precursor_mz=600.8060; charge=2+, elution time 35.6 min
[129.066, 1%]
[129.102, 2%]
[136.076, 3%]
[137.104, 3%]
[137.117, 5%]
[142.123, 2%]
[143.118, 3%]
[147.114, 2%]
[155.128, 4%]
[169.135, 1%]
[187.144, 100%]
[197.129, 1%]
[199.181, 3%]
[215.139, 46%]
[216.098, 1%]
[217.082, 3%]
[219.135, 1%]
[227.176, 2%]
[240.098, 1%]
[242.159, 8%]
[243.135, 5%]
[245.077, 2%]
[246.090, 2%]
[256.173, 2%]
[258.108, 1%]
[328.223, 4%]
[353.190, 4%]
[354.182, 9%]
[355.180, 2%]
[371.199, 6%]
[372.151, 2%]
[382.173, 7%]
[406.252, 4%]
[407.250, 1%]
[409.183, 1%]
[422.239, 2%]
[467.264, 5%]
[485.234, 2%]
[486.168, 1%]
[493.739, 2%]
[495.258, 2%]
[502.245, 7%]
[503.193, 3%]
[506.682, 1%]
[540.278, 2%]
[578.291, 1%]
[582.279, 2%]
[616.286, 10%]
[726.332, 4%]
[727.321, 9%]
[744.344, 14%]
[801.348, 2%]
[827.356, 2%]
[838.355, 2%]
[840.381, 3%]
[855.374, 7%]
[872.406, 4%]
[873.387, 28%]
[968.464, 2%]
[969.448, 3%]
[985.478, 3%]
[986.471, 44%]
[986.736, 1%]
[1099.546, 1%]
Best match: TLLEQNMESK[+8.0142]
ID confidence: 99%
Modifications: a heavy SILAC label on K10 | Formula: C43[13C]6H85N11[15N]2O19S | Mass error: +2.3 ppm | Explained intensity: 81% | Bonds covered: 9 of 9 | Source protein: Girdin (CCDC88A, Q3V6T2) | Location: 1340-1349
Annotation: y1-H2O+ = 137.117; y1+ = 155.128; a2+ = 187.144; b2-H2O+ = 197.129; int. LL-CO = 199.181; b2+ = 215.139; int. ES = 217.082; int. LL = 227.176; int. EQ-H2O = 240.098; y2+ = 242.159; int. LE = 243.135; int. NM = 246.090; int. EQ = 258.108; b3+ = 328.223; y3-H2O+ = 353.190; y3+ = 371.199; int. EQN = 372.151; int. LEQN = 485.234; y8++ = 493.739; y4+ = 502.245; int. EQNM = 503.193; y5+ = 616.286; y6-H2O+ = 726.332; y6-NH3+ = 727.321; y6+ = 744.344; y7-H2O+ = 855.374; y7+ = 873.387; y8-H2O+ = 968.464; y8-NH3+ = 969.448; y8+ = 986.471; y9+ = 1099.546

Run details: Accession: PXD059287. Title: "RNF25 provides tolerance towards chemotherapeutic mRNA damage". The sample analysed here came from Homo sapiens. Protease: trypsin. Precursors were fragmented using HCD; instrument: Q Exactive Plus.